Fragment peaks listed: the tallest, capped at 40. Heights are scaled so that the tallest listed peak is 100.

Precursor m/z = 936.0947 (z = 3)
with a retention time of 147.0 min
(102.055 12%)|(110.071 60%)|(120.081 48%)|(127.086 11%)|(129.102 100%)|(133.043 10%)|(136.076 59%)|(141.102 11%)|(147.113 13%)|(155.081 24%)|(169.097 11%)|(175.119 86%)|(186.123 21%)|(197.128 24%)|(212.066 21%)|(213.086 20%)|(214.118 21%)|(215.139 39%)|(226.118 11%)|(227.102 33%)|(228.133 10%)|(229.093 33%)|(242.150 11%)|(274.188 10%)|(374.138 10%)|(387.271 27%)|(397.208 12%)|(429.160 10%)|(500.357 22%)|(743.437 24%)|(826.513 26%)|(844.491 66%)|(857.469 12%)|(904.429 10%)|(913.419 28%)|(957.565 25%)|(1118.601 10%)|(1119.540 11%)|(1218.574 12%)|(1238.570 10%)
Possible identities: {"NNDPEM[Oxidation]TEVNVNNSDC[Carbamidomethyl]ITNEILVR": 0.90}
Precursor mass error: +2.8 ppm | Intensity explained: 34% | Organism: Homo sapiens | Precursor neutral mass: 2805.262 Da | Order taken from the database: D3-C16, N19-E20
Fragment ions: y1 at 175.119; y7 at 844.491; b2 at 229.093; y3 at 387.271; y8 at 957.565; y6 at 743.437; y4 at 500.357; b2-NH3 at 212.066; imm(E) at 102.055; y2 at 274.188; internal PEM[Oxidation] at 374.138; imm(C(cam)) at 133.043

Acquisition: Sample from Homo sapiens. Sample conditions: material: primary fibroblasts; treatment: untreated control; extract: nuclear protein fraction; method: LC-MS/MS Q Exactive, data-dependent, label-free. The enzyme used for digestion was trypsin. Peptides were fragmented with HCD.